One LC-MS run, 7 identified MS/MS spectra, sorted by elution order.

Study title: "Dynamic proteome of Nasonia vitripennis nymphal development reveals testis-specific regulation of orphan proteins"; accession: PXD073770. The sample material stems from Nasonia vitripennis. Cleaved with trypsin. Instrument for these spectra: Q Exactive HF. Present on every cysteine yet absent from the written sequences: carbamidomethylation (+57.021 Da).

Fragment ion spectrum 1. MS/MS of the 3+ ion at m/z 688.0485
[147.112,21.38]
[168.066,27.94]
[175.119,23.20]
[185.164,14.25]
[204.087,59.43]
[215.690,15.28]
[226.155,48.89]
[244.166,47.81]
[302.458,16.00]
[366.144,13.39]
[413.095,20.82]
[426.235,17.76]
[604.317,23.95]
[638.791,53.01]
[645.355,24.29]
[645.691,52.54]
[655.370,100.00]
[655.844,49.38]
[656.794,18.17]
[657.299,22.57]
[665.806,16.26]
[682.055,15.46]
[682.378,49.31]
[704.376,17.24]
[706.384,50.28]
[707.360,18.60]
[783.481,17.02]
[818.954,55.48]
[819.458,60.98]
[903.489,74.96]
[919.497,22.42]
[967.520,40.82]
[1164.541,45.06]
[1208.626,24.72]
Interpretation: KPAEPKPSTSQQKPVQSPK, 0.90
Theoretical neutral mass: 2061.1219 Da
Species: Nasonia vitripennis
Observed mass: 2061.124 Da
Assignments:
[147.112,21.38] = y1
[168.066,27.94] = ?
[175.119,23.20] = ?
[185.164,14.25] = ?
[204.087,59.43] = ?
[215.690,15.28] = ?
[226.155,48.89] = b2
[244.166,47.81] = y2
[302.458,16.00] = ?
[366.144,13.39] = ?
[413.095,20.82] = ?
[426.235,17.76] = b4
[604.317,23.95] = ?
[638.791,53.01] = ?
[645.355,24.29] = ?
[645.691,52.54] = ?
[655.370,100.00] = y6
[655.844,49.38] = ?
[656.794,18.17] = ?
[657.299,22.57] = ?
[665.806,16.26] = ?
[682.055,15.46] = precursor-18^3+
[682.378,49.31] = precursor-17^3+
[704.376,17.24] = b13^2+
[706.384,50.28] = y13^2+
[707.360,18.60] = ?
[783.481,17.02] = y7
[818.954,55.48] = y15^2+
[819.458,60.98] = y15^2+ isotope
[903.489,74.96] = ?
[919.497,22.42] = b9-17
[967.520,40.82] = y18^2+
[1164.541,45.06] = ?
[1208.626,24.72] = ?

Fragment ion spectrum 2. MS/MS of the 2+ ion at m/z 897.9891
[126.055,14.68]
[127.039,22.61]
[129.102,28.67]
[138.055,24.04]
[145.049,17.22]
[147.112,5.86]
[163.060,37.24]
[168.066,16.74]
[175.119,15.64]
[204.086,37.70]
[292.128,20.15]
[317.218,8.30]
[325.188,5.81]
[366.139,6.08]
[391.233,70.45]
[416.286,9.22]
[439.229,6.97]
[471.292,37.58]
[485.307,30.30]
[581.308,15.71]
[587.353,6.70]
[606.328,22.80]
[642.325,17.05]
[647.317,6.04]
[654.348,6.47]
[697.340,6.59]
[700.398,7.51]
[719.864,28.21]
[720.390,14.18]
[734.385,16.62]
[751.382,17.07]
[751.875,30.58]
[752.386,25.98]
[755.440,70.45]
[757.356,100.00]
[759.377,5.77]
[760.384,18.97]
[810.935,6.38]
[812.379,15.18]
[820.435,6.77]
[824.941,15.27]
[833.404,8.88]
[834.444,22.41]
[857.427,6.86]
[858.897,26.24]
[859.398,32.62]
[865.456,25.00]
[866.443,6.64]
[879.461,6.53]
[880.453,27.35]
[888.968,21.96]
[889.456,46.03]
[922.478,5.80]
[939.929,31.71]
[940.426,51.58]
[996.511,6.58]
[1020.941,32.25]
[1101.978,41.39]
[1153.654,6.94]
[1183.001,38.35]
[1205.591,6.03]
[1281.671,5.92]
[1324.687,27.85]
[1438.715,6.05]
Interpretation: IRNEEPEKVTQPNLK, 0.90
Theoretical neutral mass: 1793.9636 Da
Species: Nasonia vitripennis
Observed mass: 1793.964 Da
Assignments:
[126.055,14.68] = ?
[127.039,22.61] = ?
[129.102,28.67] = y1-18
[138.055,24.04] = ?
[145.049,17.22] = ?
[147.112,5.86] = y1
[163.060,37.24] = ?
[168.066,16.74] = ?
[175.119,15.64] = ?
[204.086,37.70] = ?
[292.128,20.15] = ?
[317.218,8.30] = ?
[325.188,5.81] = ?
[366.139,6.08] = ?
[391.233,70.45] = y7-18^2+
[416.286,9.22] = ?
[439.229,6.97] = ?
[471.292,37.58] = y4
[485.307,30.30] = ?
[581.308,15.71] = ?
[587.353,6.70] = ?
[606.328,22.80] = ?
[642.325,17.05] = b5
[647.317,6.04] = ?
[654.348,6.47] = ?
[697.340,6.59] = ?
[700.398,7.51] = y6
[719.864,28.21] = ?
[720.390,14.18] = ?
[734.385,16.62] = ?
[751.382,17.07] = ?
[751.875,30.58] = ?
[752.386,25.98] = ?
[755.440,70.45] = ?
[757.356,100.00] = ?
[759.377,5.77] = ?
[760.384,18.97] = ?
[810.935,6.38] = ?
[812.379,15.18] = ?
[820.435,6.77] = ?
[824.941,15.27] = b14^2+
[833.404,8.88] = ?
[834.444,22.41] = ?
[857.427,6.86] = ?
[858.897,26.24] = ?
[859.398,32.62] = ?
[865.456,25.00] = ?
[866.443,6.64] = ?
[879.461,6.53] = ?
[880.453,27.35] = ?
[888.968,21.96] = ?
[889.456,46.03] = ?
[922.478,5.80] = ?
[939.929,31.71] = ?
[940.426,51.58] = ?
[996.511,6.58] = b8
[1020.941,32.25] = ?
[1101.978,41.39] = ?
[1153.654,6.94] = y10
[1183.001,38.35] = ?
[1205.591,6.03] = ?
[1281.671,5.92] = ?
[1324.687,27.85] = b11
[1438.715,6.05] = ?

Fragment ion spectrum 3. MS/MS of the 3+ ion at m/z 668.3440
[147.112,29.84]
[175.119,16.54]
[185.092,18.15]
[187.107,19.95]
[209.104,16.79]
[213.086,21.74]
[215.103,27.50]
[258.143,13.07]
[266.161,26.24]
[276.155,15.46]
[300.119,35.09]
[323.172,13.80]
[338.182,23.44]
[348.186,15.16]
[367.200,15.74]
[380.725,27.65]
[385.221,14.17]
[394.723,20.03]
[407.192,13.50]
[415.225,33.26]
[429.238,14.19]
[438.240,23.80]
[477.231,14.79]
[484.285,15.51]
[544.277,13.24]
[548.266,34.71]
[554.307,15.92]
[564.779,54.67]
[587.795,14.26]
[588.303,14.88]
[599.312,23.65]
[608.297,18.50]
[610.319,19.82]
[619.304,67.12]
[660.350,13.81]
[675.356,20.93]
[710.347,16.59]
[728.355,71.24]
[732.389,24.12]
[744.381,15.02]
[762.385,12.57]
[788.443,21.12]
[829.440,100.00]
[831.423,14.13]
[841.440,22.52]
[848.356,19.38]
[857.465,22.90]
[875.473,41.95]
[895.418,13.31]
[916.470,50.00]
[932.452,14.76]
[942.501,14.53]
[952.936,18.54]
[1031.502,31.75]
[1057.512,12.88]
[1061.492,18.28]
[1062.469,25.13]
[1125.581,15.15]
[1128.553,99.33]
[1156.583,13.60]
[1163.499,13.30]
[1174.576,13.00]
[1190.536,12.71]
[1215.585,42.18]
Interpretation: HKPGPASISPDSPIAAENSK, 0.99
Theoretical neutral mass: 2002.0120 Da
Observed mass: 2002.010 Da
Assignments:
[147.112,29.84] = y1
[175.119,16.54] = ?
[185.092,18.15] = SP internal
[187.107,19.95] = ?
[209.104,16.79] = ?
[213.086,21.74] = PD internal
[215.103,27.50] = ?
[258.143,13.07] = ?
[266.161,26.24] = b2
[276.155,15.46] = ?
[300.119,35.09] = SPD internal
[323.172,13.80] = PGPA internal
[338.182,23.44] = b7^2+
[348.186,15.16] = y3
[367.200,15.74] = ?
[380.725,27.65] = ?
[385.221,14.17] = ?
[394.723,20.03] = b8^2+
[407.192,13.50] = ?
[415.225,33.26] = y8^2+
[429.238,14.19] = b9-18^2+
[438.240,23.80] = b9^2+
[477.231,14.79] = y4
[484.285,15.51] = ?
[544.277,13.24] = b11^2+
[548.266,34.71] = y5
[554.307,15.92] = ?
[564.779,54.67] = y11^2+
[587.795,14.26] = b12^2+
[588.303,14.88] = ?
[599.312,23.65] = ?
[608.297,18.50] = y12^2+
[610.319,19.82] = ?
[619.304,67.12] = y6
[660.350,13.81] = ?
[675.356,20.93] = b7
[710.347,16.59] = ?
[728.355,71.24] = ?
[732.389,24.12] = y7
[744.381,15.02] = ?
[762.385,12.57] = ?
[788.443,21.12] = b8
[829.440,100.00] = y8
[831.423,14.13] = ?
[841.440,22.52] = ?
[848.356,19.38] = ?
[857.465,22.90] = b9-18
[875.473,41.95] = b9
[895.418,13.31] = ?
[916.470,50.00] = y9
[932.452,14.76] = ?
[942.501,14.53] = ?
[952.936,18.54] = ?
[1031.502,31.75] = y10
[1057.512,12.88] = ?
[1061.492,18.28] = ?
[1062.469,25.13] = ?
[1125.581,15.15] = ?
[1128.553,99.33] = y11
[1156.583,13.60] = b12-18
[1163.499,13.30] = ?
[1174.576,13.00] = b12
[1190.536,12.71] = ?
[1215.585,42.18] = y12
Probably mixed in: VDESSKSDVDTIEDVHTK, 3+, precursor 668.65. Ions: b2 = 215.103 | y3 = 385.221 | y4 = 484.285 | y5 = 599.312 | y6 = 728.355 | y7 = 841.440 | b8 = 848.356 | y9 = 1057.512 | b11 = 1163.499

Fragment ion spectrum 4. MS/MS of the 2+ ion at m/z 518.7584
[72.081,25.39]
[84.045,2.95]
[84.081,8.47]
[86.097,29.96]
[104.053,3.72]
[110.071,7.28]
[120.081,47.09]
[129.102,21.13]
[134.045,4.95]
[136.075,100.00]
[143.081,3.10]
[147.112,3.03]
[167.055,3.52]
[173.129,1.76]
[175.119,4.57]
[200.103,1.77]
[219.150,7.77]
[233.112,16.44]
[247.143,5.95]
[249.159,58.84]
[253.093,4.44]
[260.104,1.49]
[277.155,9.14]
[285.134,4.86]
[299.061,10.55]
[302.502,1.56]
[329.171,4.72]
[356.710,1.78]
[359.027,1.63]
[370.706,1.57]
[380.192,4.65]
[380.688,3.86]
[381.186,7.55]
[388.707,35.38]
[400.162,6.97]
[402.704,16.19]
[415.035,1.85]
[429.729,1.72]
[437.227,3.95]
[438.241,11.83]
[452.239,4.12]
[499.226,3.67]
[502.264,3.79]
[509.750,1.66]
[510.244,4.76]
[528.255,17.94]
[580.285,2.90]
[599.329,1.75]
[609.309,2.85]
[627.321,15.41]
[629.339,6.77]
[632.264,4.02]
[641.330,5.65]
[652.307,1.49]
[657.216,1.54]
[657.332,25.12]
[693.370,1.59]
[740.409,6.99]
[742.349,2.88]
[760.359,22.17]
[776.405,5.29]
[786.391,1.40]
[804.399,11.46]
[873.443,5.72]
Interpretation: YLKDHFVD, 0.99
Theoretical neutral mass: 1035.5025 Da
Species: Nasonia vitripennis
Observed mass: 1035.502 Da
Assignments:
[72.081,25.39] = imm V
[84.045,2.95] = ?
[84.081,8.47] = imm K-17
[86.097,29.96] = imm L/I
[104.053,3.72] = ?
[110.071,7.28] = imm H
[120.081,47.09] = imm F
[129.102,21.13] = ?
[134.045,4.95] = y1
[136.075,100.00] = imm Y
[143.081,3.10] = ?
[147.112,3.03] = ?
[167.055,3.52] = ?
[173.129,1.76] = ?
[175.119,4.57] = ?
[200.103,1.77] = ?
[219.150,7.77] = FV-28 internal
[233.112,16.44] = y2
[247.143,5.95] = FV internal
[249.159,58.84] = a2
[253.093,4.44] = DH internal
[260.104,1.49] = ?
[277.155,9.14] = b2
[285.134,4.86] = HF internal
[299.061,10.55] = ?
[302.502,1.56] = ?
[329.171,4.72] = b5^2+
[356.710,1.78] = ?
[359.027,1.63] = ?
[370.706,1.57] = ?
[380.192,4.65] = ?
[380.688,3.86] = ?
[381.186,7.55] = KDH internal
[388.707,35.38] = ?
[400.162,6.97] = DHF internal
[402.704,16.19] = b6^2+
[415.035,1.85] = ?
[429.729,1.72] = ?
[437.227,3.95] = y7^2+
[438.241,11.83] = ?
[452.239,4.12] = b7^2+
[499.226,3.67] = y4-18
[502.264,3.79] = b4-18
[509.750,1.66] = precursor-18^2+
[510.244,4.76] = precursor-17^2+
[528.255,17.94] = KDHF internal
[580.285,2.90] = ?
[599.329,1.75] = ?
[609.309,2.85] = ?
[627.321,15.41] = ?
[629.339,6.77] = a5
[632.264,4.02] = y5
[641.330,5.65] = ?
[652.307,1.49] = ?
[657.216,1.54] = ?
[657.332,25.12] = b5
[693.370,1.59] = ?
[740.409,6.99] = ?
[742.349,2.88] = y6-18
[760.359,22.17] = y6
[776.405,5.29] = a6
[786.391,1.40] = b6-18
[804.399,11.46] = b6
[873.443,5.72] = y7

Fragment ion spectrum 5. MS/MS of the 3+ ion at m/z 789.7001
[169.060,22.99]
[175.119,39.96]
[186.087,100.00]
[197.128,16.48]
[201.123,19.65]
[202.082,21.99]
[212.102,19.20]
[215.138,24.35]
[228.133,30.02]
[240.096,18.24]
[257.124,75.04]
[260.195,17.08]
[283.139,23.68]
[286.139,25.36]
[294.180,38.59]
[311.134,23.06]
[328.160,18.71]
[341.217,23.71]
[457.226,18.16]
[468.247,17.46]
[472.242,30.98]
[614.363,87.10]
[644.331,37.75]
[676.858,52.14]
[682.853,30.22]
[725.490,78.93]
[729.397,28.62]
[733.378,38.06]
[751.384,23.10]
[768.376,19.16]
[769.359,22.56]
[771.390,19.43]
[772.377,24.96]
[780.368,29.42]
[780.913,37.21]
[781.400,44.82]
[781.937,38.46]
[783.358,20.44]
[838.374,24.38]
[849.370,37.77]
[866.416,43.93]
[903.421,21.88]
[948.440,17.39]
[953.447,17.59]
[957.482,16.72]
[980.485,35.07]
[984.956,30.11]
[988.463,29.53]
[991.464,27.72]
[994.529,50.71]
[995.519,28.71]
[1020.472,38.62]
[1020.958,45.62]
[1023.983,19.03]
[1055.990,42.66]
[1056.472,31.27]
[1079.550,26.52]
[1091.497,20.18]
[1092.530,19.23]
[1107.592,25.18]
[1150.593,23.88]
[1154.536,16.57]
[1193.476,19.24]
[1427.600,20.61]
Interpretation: ANAAAYLQHLCYM[Oxidation]DDPNKQK, 0.90
Theoretical neutral mass: 2366.0784 Da
Observed mass: 2366.078 Da
Assignments:
[169.060,22.99] = b2-17
[175.119,39.96] = ?
[186.087,100.00] = b2
[197.128,16.48] = ?
[201.123,19.65] = ?
[202.082,21.99] = ?
[212.102,19.20] = ?
[215.138,24.35] = ?
[228.133,30.02] = ?
[240.096,18.24] = b3-17
[257.124,75.04] = b3
[260.195,17.08] = ?
[283.139,23.68] = ?
[286.139,25.36] = ?
[294.180,38.59] = ?
[311.134,23.06] = b4-17
[328.160,18.71] = b4
[341.217,23.71] = ?
[457.226,18.16] = ?
[468.247,17.46] = ?
[472.242,30.98] = ?
[614.363,87.10] = y5
[644.331,37.75] = ?
[676.858,52.14] = ?
[682.853,30.22] = ?
[725.490,78.93] = ?
[729.397,28.62] = y6
[733.378,38.06] = ?
[751.384,23.10] = ?
[768.376,19.16] = ?
[769.359,22.56] = ?
[771.390,19.43] = ?
[772.377,24.96] = ?
[780.368,29.42] = ?
[780.913,37.21] = ?
[781.400,44.82] = ?
[781.937,38.46] = ?
[783.358,20.44] = ?
[838.374,24.38] = y13-17^2+
[849.370,37.77] = ?
[866.416,43.93] = ?
[903.421,21.88] = y14^2+
[948.440,17.39] = ?
[953.447,17.59] = ?
[957.482,16.72] = ?
[980.485,35.07] = ?
[984.956,30.11] = y15^2+
[988.463,29.53] = ?
[991.464,27.72] = y8
[994.529,50.71] = ?
[995.519,28.71] = ?
[1020.472,38.62] = y16^2+
[1020.958,45.62] = ?
[1023.983,19.03] = ?
[1055.990,42.66] = y17^2+
[1056.472,31.27] = ?
[1079.550,26.52] = ?
[1091.497,20.18] = y18^2+
[1092.530,19.23] = ?
[1107.592,25.18] = ?
[1150.593,23.88] = ?
[1154.536,16.57] = y9
[1193.476,19.24] = ?
[1427.600,20.61] = ?

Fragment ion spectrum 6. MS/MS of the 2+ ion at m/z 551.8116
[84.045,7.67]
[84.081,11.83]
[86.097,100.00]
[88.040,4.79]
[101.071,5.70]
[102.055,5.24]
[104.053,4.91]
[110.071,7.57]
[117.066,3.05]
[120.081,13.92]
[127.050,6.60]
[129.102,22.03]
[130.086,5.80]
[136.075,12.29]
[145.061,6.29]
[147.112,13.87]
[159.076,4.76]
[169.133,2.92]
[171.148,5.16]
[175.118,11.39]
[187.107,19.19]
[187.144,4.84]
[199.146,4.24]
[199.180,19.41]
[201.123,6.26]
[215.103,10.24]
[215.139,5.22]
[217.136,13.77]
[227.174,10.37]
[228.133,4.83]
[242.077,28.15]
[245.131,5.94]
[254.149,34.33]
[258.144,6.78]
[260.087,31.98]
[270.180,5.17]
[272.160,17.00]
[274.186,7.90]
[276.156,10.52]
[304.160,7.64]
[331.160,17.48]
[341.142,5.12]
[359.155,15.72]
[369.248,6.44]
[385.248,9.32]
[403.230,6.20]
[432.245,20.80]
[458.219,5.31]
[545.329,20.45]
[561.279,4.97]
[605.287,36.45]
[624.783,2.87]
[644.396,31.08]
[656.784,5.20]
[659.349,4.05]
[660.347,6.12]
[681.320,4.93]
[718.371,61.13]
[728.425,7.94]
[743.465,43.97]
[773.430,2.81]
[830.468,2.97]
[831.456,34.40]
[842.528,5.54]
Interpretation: ASIIISDEVR, 0.95
Theoretical neutral mass: 1101.6030 Da
Species: Nasonia vitripennis
Observed mass: 1101.609 Da
Assignments:
[84.045,7.67] = imm E-18
[84.081,11.83] = ?
[86.097,100.00] = imm L/I
[88.040,4.79] = imm D
[101.071,5.70] = ?
[102.055,5.24] = imm E
[104.053,4.91] = ?
[110.071,7.57] = ?
[117.066,3.05] = ?
[120.081,13.92] = ?
[127.050,6.60] = ?
[129.102,22.03] = ?
[130.086,5.80] = ?
[136.075,12.29] = ?
[145.061,6.29] = ?
[147.112,13.87] = ?
[159.076,4.76] = b2
[169.133,2.92] = ?
[171.148,5.16] = ?
[175.118,11.39] = y1
[187.107,19.19] = ?
[187.144,4.84] = ?
[199.146,4.24] = ?
[199.180,19.41] = ?
[201.123,6.26] = ?
[215.103,10.24] = ?
[215.139,5.22] = ?
[217.136,13.77] = ?
[227.174,10.37] = ?
[228.133,4.83] = ?
[242.077,28.15] = ?
[245.131,5.94] = ?
[254.149,34.33] = b3-18
[258.144,6.78] = ?
[260.087,31.98] = ?
[270.180,5.17] = ?
[272.160,17.00] = b3
[274.186,7.90] = y2
[276.156,10.52] = ?
[304.160,7.64] = ?
[331.160,17.48] = ?
[341.142,5.12] = ?
[359.155,15.72] = ?
[369.248,6.44] = ?
[385.248,9.32] = ?
[403.230,6.20] = y3
[432.245,20.80] = ?
[458.219,5.31] = ?
[545.329,20.45] = ?
[561.279,4.97] = ?
[605.287,36.45] = y5
[624.783,2.87] = ?
[644.396,31.08] = ?
[656.784,5.20] = ?
[659.349,4.05] = ?
[660.347,6.12] = ?
[681.320,4.93] = ?
[718.371,61.13] = y6
[728.425,7.94] = ?
[743.465,43.97] = ?
[773.430,2.81] = ?
[830.468,2.97] = ?
[831.456,34.40] = y7
[842.528,5.54] = ?
Probably mixed in: GSDVVVLGVEK, 2+, precursor 551.31. Ions: b2 = 145.061 | y1 = 147.112 | b3 = 260.087 | y2 = 276.156 | b4 = 359.155 | y4 = 432.245 | y5 = 545.329 | y6 = 644.396 | y7 = 743.465 | y8 = 842.528

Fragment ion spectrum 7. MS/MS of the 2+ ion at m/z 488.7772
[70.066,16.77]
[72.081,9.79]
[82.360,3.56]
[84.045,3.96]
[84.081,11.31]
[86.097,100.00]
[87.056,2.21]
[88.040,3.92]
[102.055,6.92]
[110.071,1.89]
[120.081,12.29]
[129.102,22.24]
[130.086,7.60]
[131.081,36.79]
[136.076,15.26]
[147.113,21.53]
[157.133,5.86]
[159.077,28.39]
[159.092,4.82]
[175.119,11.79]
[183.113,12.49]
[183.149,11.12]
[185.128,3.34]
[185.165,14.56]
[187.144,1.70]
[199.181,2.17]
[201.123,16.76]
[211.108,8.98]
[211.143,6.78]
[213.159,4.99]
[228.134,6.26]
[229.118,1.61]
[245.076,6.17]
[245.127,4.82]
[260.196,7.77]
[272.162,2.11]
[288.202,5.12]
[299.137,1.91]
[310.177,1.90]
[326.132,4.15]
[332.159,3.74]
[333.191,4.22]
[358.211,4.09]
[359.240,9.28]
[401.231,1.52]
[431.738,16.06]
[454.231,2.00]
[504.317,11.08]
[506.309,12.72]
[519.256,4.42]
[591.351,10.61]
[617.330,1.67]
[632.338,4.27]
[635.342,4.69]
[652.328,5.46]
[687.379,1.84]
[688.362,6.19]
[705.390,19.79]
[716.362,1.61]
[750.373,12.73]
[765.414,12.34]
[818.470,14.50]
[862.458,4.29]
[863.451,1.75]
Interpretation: SALNSPFIK, 0.99
Theoretical neutral mass: 975.5389 Da
Species: Nasonia vitripennis
Observed mass: 975.540 Da
Assignments:
[70.066,16.77] = imm P
[72.081,9.79] = ?
[82.360,3.56] = ?
[84.045,3.96] = ?
[84.081,11.31] = imm K-17
[86.097,100.00] = imm L/I
[87.056,2.21] = imm N
[88.040,3.92] = ?
[102.055,6.92] = ?
[110.071,1.89] = ?
[120.081,12.29] = imm F
[129.102,22.24] = y1-18
[130.086,7.60] = y1-17
[131.081,36.79] = a2
[136.076,15.26] = ?
[147.113,21.53] = y1
[157.133,5.86] = AL-28 internal
[159.077,28.39] = b2
[159.092,4.82] = ?
[175.119,11.79] = ?
[183.113,12.49] = ?
[183.149,11.12] = ?
[185.128,3.34] = AL internal
[185.165,14.56] = ?
[187.144,1.70] = ?
[199.181,2.17] = ?
[201.123,16.76] = ?
[211.108,8.98] = ?
[211.143,6.78] = ?
[213.159,4.99] = ?
[228.134,6.26] = LN internal
[229.118,1.61] = ?
[245.076,6.17] = ?
[245.127,4.82] = PF internal
[260.196,7.77] = y2
[272.162,2.11] = b3
[288.202,5.12] = ?
[299.137,1.91] = NSP internal
[310.177,1.90] = ?
[326.132,4.15] = ?
[332.159,3.74] = SPF internal
[333.191,4.22] = ?
[358.211,4.09] = PFI internal
[359.240,9.28] = ?
[401.231,1.52] = y7-17^2+
[431.738,16.06] = ?
[454.231,2.00] = ?
[504.317,11.08] = y4
[506.309,12.72] = ?
[519.256,4.42] = ?
[591.351,10.61] = y5
[617.330,1.67] = ?
[632.338,4.27] = ?
[635.342,4.69] = ?
[652.328,5.46] = ?
[687.379,1.84] = y6-18
[688.362,6.19] = y6-17
[705.390,19.79] = y6
[716.362,1.61] = ?
[750.373,12.73] = ?
[765.414,12.34] = ?
[818.470,14.50] = y7
[862.458,4.29] = ?
[863.451,1.75] = ?